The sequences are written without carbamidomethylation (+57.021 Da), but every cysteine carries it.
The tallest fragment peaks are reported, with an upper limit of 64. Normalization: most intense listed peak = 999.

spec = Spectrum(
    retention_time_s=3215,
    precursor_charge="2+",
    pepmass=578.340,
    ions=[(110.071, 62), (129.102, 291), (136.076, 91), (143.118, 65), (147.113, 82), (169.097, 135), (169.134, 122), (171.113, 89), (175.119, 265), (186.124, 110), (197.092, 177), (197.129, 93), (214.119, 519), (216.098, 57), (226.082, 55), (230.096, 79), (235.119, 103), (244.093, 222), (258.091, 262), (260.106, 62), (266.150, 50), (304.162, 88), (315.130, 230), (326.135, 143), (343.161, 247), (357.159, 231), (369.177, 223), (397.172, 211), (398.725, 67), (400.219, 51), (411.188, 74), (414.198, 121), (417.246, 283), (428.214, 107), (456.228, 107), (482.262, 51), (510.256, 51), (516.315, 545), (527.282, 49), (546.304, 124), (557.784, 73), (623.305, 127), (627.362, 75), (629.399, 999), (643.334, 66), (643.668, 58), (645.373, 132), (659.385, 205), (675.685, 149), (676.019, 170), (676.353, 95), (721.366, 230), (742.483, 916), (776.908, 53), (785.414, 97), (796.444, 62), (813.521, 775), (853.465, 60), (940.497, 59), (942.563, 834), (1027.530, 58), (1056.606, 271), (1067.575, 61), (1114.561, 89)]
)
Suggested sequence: VNEALIVLER
Reliability: low, 50%
Alternatives: VNEALLVLER, low, 50%
The sequence fits with Ile and with Leu.
Neutral mass: 1154.665 Da
Annotated peaks, taking the likeliest candidate:
175.119	y1
304.162	y2
417.246	y3
516.315	y4
629.399	y5
742.483	y6
813.521	y7
942.563	y8
1056.606	y9
214.119	b2
343.161	b3
414.198	b4
527.282	b5
400.219	y3-NH3
197.092	b2-NH3
326.135	b3-NH3
397.172	b4-NH3
510.256	b5-NH3
186.124	a2
216.098	int NE-CO
226.082	int NE-H2O
244.093	int NE
315.130	int NEA
428.214	int NEAL

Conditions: Species listed for the study: Sulfurospirillum multivorans and Sulfurospirillum cavolei NBRC 109482. Proteomics of Sulfurospirillum multivorans and Sulfurospirillum cavolei to study fermentative hydrogen production. Cells were grown on pyruvate alone (fermentation) or pyruvate with fumarate as electron acceptor (respiration), and their proteomes were compared to identify the hydrogenase and enzymes involved in fermentation. Proteins were digested with trypsin. The fragmentation method was HCD, and the measurements were made on Orbitrap Fusion.